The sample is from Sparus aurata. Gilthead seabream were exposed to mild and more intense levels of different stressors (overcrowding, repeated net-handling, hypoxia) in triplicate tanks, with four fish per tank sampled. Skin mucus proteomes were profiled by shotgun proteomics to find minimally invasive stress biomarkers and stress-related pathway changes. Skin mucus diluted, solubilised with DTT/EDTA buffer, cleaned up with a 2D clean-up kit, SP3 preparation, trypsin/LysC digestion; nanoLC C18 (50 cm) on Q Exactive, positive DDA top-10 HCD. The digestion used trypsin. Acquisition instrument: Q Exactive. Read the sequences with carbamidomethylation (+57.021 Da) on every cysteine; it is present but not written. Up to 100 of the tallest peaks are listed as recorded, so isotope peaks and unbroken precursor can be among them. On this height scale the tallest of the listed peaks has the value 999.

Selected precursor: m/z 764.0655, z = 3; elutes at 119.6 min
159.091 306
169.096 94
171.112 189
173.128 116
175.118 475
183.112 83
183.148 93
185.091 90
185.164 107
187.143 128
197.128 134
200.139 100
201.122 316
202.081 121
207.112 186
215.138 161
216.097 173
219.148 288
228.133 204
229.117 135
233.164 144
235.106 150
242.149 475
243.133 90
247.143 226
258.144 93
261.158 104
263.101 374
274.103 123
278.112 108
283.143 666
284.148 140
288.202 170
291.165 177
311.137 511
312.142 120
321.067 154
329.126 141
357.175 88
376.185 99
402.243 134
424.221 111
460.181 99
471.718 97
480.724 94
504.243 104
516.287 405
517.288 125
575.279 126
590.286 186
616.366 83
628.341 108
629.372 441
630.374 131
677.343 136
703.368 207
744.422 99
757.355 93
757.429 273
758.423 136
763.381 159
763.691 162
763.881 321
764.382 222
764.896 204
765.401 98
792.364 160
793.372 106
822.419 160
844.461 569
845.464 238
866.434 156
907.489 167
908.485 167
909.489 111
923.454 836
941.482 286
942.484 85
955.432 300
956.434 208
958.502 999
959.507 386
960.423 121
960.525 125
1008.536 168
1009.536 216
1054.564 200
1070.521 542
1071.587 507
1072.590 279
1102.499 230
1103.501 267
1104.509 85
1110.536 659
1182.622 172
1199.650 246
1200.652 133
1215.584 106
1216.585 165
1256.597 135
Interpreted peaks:
175.12 y1 +R
288.20 y2 +I
402.24 y3 +N
516.29 y4 +N
629.37 y5 +L
757.43 y6 +Q
844.46 y7 +S
958.50 y8 +N
1071.59 y9 +L
1199.65 y10 +Q
263.10 b2 +FD
376.19 b3 +I
504.24 b4 +Q
575.28 b5 +A
941.48 y8-17
1054.56 y9-17
1182.62 y10-17
235.11 a2
357.18 DIQ internal
517.29 y4 13C
630.37 y5 13C
845.46 y7 13C
942.48 y8-17 13C
959.51 y8 13C
1072.59 y9 13C
1200.65 y10 13C
Best hit: FDIQANSTTLQLNSQLNNIR
Est. probability: 0.99
Next best: -
PTMs: none; Chemical formula: C97H160N30O34; Intensity explained: 34%; Backbone bonds with an ion: 14 of 19; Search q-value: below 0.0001; Taxon: Sparus aurata